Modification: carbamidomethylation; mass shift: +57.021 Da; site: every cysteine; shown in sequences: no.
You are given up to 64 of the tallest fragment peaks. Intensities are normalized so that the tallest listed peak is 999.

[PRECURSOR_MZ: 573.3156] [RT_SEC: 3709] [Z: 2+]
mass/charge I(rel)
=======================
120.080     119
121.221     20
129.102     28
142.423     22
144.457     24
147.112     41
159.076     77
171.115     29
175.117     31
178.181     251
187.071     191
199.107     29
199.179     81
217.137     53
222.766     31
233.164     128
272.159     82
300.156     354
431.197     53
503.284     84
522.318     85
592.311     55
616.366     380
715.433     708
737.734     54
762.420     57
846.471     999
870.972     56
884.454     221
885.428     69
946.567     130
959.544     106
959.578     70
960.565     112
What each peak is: y7 at 846.47, y6 at 715.43, y5 at 616.37, b3 at 300.16, b2 at 187.07, y8 at 959.54, y4 at 503.28, a3 at 272.16, a2 at 159.08, b4 at 431.20, y1 at 147.11, y1-H2O at 129.10
Putative peptide: DALMVLNELK
Estimated confidence: near certain
Other contenders: none
Modifications: none; Chemical formula: C50H88N12O16S; Calculated monoisotopic mass: 1144.6162 Da; Intensity explained: 64%; Bonds covered: 6 of 9; Neutral mass: 1144.617 Da; Order not fixed by the main ion series: D1-A2, N7-L9

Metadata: The sample analysed here came from Drosophila melanogaster. Experimental condition: strain: S2 cells; material: nuclear extract; extract: immunoprecipitation eluate. The protease here was trypsin. The experiment used Orbitrap Fusion Lumos as its mass spectrometer.